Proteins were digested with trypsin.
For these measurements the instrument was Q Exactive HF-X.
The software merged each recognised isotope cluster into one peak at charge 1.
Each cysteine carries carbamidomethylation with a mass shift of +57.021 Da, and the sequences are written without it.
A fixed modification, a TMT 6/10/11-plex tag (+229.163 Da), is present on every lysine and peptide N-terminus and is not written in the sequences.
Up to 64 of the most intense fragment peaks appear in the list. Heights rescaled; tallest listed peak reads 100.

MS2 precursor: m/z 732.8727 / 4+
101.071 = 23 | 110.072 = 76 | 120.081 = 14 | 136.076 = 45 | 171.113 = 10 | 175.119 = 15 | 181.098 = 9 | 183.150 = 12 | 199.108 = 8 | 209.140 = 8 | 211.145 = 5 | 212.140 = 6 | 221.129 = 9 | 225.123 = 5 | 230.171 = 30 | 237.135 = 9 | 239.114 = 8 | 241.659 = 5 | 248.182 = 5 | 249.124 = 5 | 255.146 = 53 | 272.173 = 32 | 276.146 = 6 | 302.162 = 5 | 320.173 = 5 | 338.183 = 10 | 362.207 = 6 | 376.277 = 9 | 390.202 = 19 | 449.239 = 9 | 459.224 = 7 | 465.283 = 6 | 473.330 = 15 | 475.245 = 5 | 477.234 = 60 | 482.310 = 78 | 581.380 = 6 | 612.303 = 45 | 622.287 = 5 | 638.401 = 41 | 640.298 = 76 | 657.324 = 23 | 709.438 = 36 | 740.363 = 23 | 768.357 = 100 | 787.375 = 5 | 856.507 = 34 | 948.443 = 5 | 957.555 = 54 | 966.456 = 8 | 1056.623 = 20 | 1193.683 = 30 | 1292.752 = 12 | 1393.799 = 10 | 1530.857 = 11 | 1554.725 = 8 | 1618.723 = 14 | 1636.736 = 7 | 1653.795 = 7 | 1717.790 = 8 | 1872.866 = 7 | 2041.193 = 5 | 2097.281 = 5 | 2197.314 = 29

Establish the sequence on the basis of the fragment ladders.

Neutral mass 2927.462 Da (precursor m/z 732.8727, 4+).

From the C-terminus, the y series, with water plus one proton (19.018) as its origin:
y1 175.119: +156.101 = R
y2 272.173: +97.054 = P
y4 482.310: +210.137 = possibly L/I + P
y5 581.380: +99.070 = V
y6 638.401: +57.021 = G
y7 709.438: +71.037 = A
y8 856.507: +147.069 = F
y9 957.555: +101.048 = T
y10 1056.623: +99.068 = V
y11 1193.683: +137.060 = H
y12 1292.752: +99.069 = V
y13 1393.799: +101.047 = T
y14 1530.857: +137.058 = H
Last y ion to MH+: 1397.61 = a gap that this step does not resolve

b ladder, read from the N-terminal end, beginning with a proton (1.007):
b1 390.202: +389.195 = C(+57.02) with the terminal +229.16
b2 477.234: +87.032 = S
b3 640.298: +163.064 = Y
b4 768.357: +128.059 = Q
b6 966.456: +198.099 = possibly P + T
b(n) 1636.736: +670.280 = a gap that this step does not resolve
b(n) 1872.866: +236.130 = possibly H + V

Given the precursor mass, the b ion at 966.456 and the y ion at 1530.857 break bonds that are 432.16 apart: a gap that this step does not resolve

From these steps alone: CSYQ(198.099 Da)(432.16 Da)HTVHVTFAGV(210.137 Da)PR.

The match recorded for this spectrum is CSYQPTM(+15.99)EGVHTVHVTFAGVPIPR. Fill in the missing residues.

The gap of 198.099 is PT, calculated 198.100.
The gap of 432.16 is M(+15.99)EGV, calculated 432.168.
The gap of 210.137 is PI, calculated 210.137.
Peptide mass: 2927.463 Da (calculated).

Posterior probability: 99%
Peak assignments:
imm Q: 101.071
imm H: 110.072
imm F: 120.081
imm Y: 136.076
internal-PT-CO: 171.113
y1: 175.119
internal-PT-H2O: 181.098
internal-PI-CO: 183.150
internal-PT: 199.108
internal-VH-CO: 209.140
internal-PI: 211.145
internal-TF-CO: 221.129
intact tag: 230.171
internal-VH: 237.135
internal-HT: 239.114
y4++: 241.659
internal-TF: 249.124
y2-NH3: 255.146
y2: 272.173
internal-VHT-H2O: 320.173
internal-VHT: 338.183
a1: 362.207
b1: 390.202
a2: 449.239
b2-H2O: 459.224
y4-NH3: 465.283
internal-HTVH: 475.245
b2: 477.234
y4: 482.310
y5: 581.380
a3: 612.303
b3-H2O: 622.287
y6: 638.401
b3: 640.298
y7: 709.438
a4: 740.363
b4: 768.357
y8: 856.507
b6-H2O: 948.443
y9: 957.555
b6: 966.456
y10: 1056.623
y11: 1193.683
y12: 1292.752
y13: 1393.799
y14: 1530.857
b12-H2O: 1618.723
b12: 1636.736
b13-H2O: 1717.790
b14: 1872.866